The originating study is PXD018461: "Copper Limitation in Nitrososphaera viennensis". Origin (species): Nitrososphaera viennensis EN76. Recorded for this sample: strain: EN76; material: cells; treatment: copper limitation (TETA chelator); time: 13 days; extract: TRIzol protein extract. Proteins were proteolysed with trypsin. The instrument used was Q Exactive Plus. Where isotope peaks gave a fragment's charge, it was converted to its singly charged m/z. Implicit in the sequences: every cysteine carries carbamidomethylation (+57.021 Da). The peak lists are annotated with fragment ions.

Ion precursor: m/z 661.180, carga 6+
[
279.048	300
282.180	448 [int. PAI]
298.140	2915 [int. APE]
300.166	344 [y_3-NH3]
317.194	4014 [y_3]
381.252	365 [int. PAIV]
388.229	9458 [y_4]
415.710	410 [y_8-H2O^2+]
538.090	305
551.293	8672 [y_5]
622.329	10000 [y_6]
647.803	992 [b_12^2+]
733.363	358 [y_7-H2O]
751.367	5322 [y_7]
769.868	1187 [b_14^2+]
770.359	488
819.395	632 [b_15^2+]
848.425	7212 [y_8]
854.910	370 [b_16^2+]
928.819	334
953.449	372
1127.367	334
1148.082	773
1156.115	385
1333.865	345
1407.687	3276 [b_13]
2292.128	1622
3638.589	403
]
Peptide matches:
- VVDEADRSVHDALMVAKDVLEKPAIVAGGGAPEAYAAAR, probability 90%
PTMs: none; Explained intensity: 91%; Bond coverage: 11 of 38; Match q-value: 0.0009; Precursor neutral mass: 3961.036 Da; Order not fixed by the main ion series: V1-A12, K17-A31, A37-R39